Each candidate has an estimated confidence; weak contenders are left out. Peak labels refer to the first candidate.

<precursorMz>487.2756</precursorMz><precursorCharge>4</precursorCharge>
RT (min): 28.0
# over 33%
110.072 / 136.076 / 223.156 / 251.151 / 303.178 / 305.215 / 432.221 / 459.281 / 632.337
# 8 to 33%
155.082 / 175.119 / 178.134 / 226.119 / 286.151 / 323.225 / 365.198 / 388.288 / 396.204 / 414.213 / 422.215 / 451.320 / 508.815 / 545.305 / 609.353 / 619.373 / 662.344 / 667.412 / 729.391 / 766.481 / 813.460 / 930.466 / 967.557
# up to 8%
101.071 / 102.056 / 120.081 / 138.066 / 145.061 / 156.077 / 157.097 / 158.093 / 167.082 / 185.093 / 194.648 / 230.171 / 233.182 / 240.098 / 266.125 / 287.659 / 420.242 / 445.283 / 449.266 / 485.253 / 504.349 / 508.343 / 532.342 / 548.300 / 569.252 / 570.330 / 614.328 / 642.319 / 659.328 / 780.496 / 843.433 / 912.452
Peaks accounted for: 175.119 is y1; 303.178 is y2; 432.221 is y3; 545.305 is y4; 632.337 is y5; 729.391 is y6; 365.198 is y6++; 843.433 is y8; 422.215 is y8++; 930.466 is y9; 251.151 is b2; 414.213 is b3; 485.253 is b4; 459.281 is b5++; 508.815 is b6++; 609.353 is b9++; 158.093 is y1-NH3; 286.151 is y2-NH3; 614.328 is y5-H2O; 912.452 is y9-H2O; 396.204 is b3-H2O; 813.460 is b13-H2O++; 223.156 is a2; 145.061 is int. SG; 155.082 is int. GP; 157.097 is int. PS-CO; 167.082 is int. PS-H2O; 185.093 is int. PS; 504.349 is int. AK(+304.21); 667.412 is int. YAK(+304.21); 766.481 is int. YAK(+304.21)V; 780.496 is int. IYAK(+304.21); 101.071 is imm Q; 102.056 is imm E; 110.072 is imm H; 136.076 is imm Y; 305.215 is whole tag
Proposed peptide: HIYAK(+304.21)VSGGPSLEQR, probability 99%
Modifications: a TMTpro tag on K5
Monoisotopic mass: 1945.0706 Da
Bonds covered: 12 of 14
Protein match: Eukaryotic translation initiation factor 3 subunit L (EIF3L, Q9Y262)
Protein's organism: Homo sapiens
Stretches of unproven order: H1-I2

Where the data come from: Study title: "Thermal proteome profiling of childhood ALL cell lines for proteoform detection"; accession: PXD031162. The sample is from Homo sapiens. Sample details: material: cells; health: childhood B cell precursor acute lymphoblastic leukemia; extract: soluble protein after heat treatment; fraction: 55. Cleavage enzyme: trypsin. The peptide ions were fragmented by HCD; the mass spectrometer was Q Exactive HF.